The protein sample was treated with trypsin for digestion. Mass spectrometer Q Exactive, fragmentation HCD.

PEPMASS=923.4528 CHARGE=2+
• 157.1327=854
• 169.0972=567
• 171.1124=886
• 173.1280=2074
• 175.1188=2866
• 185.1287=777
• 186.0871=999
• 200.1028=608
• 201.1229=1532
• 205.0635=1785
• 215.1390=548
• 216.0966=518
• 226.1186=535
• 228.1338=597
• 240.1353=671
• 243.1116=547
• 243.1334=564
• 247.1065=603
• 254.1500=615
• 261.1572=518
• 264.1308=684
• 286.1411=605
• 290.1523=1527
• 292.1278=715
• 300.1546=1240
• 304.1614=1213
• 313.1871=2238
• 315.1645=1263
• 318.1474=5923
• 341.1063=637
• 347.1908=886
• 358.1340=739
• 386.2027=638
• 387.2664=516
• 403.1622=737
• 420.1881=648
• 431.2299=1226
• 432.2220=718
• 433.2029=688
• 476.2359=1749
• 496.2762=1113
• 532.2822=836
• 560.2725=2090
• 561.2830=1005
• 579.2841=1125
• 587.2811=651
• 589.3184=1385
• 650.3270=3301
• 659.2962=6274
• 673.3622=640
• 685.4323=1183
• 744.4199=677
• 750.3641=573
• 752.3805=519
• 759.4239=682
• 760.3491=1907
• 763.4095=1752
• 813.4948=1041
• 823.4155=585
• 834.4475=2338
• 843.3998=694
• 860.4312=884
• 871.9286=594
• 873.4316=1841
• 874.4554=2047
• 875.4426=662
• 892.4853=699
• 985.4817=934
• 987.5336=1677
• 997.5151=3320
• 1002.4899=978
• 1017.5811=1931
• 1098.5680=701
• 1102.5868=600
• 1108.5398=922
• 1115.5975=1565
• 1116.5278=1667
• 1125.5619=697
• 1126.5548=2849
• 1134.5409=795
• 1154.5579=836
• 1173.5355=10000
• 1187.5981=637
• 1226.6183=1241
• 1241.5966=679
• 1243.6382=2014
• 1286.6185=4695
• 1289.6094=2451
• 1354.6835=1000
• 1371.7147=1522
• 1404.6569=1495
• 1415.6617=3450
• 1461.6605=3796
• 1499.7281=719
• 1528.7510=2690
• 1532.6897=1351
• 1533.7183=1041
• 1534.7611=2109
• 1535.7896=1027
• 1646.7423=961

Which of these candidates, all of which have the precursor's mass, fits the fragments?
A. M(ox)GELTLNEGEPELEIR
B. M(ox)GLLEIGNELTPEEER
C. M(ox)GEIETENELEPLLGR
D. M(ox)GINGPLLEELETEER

Final answer: B, M(ox)GLLEIGNELTPEEER. Matched fragment ions of the b and y series: 2 for A, 17 for B, 2 for C and 6 for D.

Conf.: 99%
Fragment assignments: 1173.5355 is y10, 659.2962 is y5, 318.1474 is b3, 1286.6185 is y11, 1415.6617 is y12, 175.1188 is y1, 1528.7510 is y13, 560.2725 is b5, 760.3491 is y6, 873.4316 is y7, 205.0635 is b2, 1116.5278 is y9, 290.1523 is a3, 300.1546 is internal EIG, 431.2299 is b4, 304.1614 is y2, 496.2762 is b5-64, 532.2822 is a5, 433.2029 is y3, 673.3622 is b6, 1187.5981 is b11, 254.1500 is b3-64